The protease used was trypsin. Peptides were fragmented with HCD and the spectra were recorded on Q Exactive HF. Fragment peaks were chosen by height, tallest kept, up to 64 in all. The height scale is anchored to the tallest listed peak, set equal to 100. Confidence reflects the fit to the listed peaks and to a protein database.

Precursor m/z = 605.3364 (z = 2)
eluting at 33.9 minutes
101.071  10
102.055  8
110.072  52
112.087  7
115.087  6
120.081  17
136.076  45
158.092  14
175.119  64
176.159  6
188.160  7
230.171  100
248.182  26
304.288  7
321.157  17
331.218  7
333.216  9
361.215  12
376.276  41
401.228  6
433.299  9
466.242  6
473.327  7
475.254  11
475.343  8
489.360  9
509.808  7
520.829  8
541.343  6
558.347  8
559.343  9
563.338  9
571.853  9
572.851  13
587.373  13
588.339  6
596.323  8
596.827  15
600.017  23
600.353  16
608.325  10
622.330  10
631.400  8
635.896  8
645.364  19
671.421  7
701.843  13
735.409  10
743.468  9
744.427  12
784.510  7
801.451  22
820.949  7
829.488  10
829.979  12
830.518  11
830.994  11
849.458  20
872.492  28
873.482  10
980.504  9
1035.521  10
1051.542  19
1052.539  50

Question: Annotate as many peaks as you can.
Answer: 175.119 -> y_1 +R | 466.242 -> y_4 +GAY | 622.330 -> y_6 +GV | 735.409 -> y_7 +L | 849.458 -> y_8 +N | 361.215 -> b_1 +(tmt)-M | 475.254 -> b_2 +N | 588.339 -> b_3 +L | 645.364 -> b_4 +G | 744.427 -> b_5 +V | 801.451 -> b_6 +G | 872.492 -> b_7 +A | 158.092 -> y_1-17 | 321.157 -> y_2-17 | 333.216 -> a_1 | 596.323 -> prec-18^2 | 596.827 -> prec-17^2 | 112.087 -> Imm-R-17 | 136.076 -> Imm-Y | 230.171 -> tag ion

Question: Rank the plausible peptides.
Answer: (tmt)-MNLGVGAYR [confident]

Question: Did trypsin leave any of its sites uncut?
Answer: The peptide contains none.

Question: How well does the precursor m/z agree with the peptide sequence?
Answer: Error in ppm: +3.6 (calculated m/z 605.3342).

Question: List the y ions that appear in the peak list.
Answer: y1, y4, y6, y7 and y8.